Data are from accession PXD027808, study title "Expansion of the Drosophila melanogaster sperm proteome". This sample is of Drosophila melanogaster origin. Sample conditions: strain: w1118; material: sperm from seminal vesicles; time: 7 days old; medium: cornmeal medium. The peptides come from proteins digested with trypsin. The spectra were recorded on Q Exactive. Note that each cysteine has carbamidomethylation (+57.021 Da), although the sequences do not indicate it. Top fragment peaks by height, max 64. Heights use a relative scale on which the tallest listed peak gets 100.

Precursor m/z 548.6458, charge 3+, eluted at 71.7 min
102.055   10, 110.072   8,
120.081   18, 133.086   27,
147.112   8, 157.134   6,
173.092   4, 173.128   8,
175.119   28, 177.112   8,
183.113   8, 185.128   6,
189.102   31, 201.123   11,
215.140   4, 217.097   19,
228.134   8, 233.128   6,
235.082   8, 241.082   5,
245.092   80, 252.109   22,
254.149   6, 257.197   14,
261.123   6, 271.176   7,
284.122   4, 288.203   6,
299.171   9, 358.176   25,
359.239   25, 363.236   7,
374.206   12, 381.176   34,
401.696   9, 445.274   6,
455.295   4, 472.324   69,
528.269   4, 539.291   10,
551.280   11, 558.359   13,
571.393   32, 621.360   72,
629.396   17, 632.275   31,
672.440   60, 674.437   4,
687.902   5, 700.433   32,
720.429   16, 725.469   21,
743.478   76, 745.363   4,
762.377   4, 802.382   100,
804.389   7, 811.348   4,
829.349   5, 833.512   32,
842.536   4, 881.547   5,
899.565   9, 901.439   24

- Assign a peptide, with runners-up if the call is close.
  #1 NHPPADIGVATVLAIR	confident, 99%

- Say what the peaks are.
  110.072 -> imm H | 157.134 -> internal LA-CO | 173.092 -> internal AT | 173.128 -> internal TV-CO | 175.119 -> y1+ | 183.113 -> internal TV-H2O | 185.128 -> internal LA | 201.123 -> internal TV | 228.134 -> internal GVA | 235.082 -> b2-NH3+ | 252.109 -> b2+ | 271.176 -> y2-NH3+ | 284.122 -> internal PAD | 288.203 -> y2+ | 359.239 -> y3+ | 363.236 -> y7-H2O++ | 381.176 -> internal PPAD | 401.696 -> b8++ | 455.295 -> y4-NH3+ | 472.324 -> y4+ | 528.269 -> b11-H2O++ | 551.280 -> internal PPADIG | 571.393 -> y5+ | 632.275 -> b6+ | 672.440 -> y6+ | 687.902 -> y14-H2O++ | 725.469 -> y7-H2O+ | 743.478 -> y7+ | 745.363 -> b7+ | 802.382 -> b8+ | 899.565 -> y9+

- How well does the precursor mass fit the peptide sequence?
  With a calculated m/z of 548.6458, the error comes to 0.0 ppm.